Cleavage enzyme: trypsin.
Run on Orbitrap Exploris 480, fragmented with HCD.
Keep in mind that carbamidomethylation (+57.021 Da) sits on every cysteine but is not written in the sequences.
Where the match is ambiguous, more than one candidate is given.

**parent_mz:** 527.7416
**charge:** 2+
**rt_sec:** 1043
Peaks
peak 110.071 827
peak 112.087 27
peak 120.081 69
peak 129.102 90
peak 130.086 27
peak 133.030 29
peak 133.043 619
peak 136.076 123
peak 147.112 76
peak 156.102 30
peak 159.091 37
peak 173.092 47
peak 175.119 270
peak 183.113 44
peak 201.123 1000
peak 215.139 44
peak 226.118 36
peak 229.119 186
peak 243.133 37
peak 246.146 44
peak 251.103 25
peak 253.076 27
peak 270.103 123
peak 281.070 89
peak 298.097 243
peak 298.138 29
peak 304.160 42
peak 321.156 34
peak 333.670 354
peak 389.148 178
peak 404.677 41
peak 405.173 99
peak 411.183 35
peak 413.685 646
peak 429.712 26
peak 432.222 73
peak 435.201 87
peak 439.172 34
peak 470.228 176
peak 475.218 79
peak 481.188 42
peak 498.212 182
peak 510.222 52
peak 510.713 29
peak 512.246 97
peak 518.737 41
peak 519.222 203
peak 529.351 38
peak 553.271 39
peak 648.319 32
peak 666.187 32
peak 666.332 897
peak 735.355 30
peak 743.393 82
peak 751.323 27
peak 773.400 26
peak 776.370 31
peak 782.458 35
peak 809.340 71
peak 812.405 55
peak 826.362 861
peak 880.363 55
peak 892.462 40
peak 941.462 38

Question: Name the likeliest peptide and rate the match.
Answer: DICHPQER (very strong)

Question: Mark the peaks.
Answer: 175.12: y1 +R, 304.16: y2 +E, 432.22: y3 +Q, 666.33: y5 +HP, 333.67: y5^2, 826.36: y6 +C, 413.69: y6^2, 470.23: y7^2 +I, 229.12: b2 +DI, 389.15: b3 +C, 751.32: b6 +HPQ, 880.36: b7 +E, 512.25: y4-NH3, 648.32: y5-H2O, 809.34: y6-NH3, 404.68: y6-H2O^2, 405.17: y6-NH3^2, 201.12: a2, 518.74: precursor-H2O^2, 519.22: precursor-NH3^2, 226.12: int PQ, 270.10: int CH-CO, 298.10: int CH, 411.18: int ICH, 110.07: imm(H), 112.09: imm(R-NH3), 133.04: imm(C(cam))

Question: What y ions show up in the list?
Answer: y1, y2, y3, y5, y6 and y7.

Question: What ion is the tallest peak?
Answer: The peak at m/z 201.123 is a2: the first 2 residues (DI), charge 1+, minus CO.

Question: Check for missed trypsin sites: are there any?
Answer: Zero missed sites.

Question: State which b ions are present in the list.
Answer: b2, b3, b6 and b7.